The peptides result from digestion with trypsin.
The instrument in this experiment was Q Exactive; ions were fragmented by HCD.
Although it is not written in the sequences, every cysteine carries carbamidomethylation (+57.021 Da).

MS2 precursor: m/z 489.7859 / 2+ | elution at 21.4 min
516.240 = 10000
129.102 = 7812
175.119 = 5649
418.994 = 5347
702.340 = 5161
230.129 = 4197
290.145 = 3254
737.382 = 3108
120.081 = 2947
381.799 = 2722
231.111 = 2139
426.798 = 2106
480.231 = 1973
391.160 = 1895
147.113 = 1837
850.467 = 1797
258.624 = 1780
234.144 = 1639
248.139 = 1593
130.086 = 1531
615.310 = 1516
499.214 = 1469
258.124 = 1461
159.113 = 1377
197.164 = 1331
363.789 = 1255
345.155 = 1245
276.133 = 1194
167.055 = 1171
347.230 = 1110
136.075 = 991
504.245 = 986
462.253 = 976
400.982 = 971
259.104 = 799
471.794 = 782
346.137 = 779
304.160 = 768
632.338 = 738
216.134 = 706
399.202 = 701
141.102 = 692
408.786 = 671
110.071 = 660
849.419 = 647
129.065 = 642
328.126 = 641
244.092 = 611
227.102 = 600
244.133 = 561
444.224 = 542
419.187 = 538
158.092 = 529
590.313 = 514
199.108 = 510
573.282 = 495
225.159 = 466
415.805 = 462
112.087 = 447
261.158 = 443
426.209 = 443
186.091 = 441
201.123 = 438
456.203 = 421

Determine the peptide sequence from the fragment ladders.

The precursor sits at m/z 489.7859 with charge 2+, so the neutral mass is 977.557 Da.

y ladder from the C-terminus, baseline water + proton = 19.018:
y1 147.113: +128.095 = K
y2 234.144: +87.031 = S
y3 347.230: +113.086 = L/I
y4 462.253: +115.023 = D
y5 590.313: +128.060 = Q
y6 737.382: +147.069 = F
y7 850.467: +113.085 = L/I
Interval from the last y ion to the full peptide (MH+): 128.10 = K

The match is KLFQDLSK (calculated mass 977.555 Da). These steps cannot tell L from I.

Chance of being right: 99%
Fragment matches: 147.113 y1, 234.144 y2, 347.230 y3, 462.253 y4, 590.313 y5, 737.382 y6, 850.467 y7, 632.338 b5, 129.102 y1-18, 130.086 y1-17, 216.134 y2-18, 573.282 y5-17, 225.159 b2-17, 615.310 b5-17, 120.081 imm F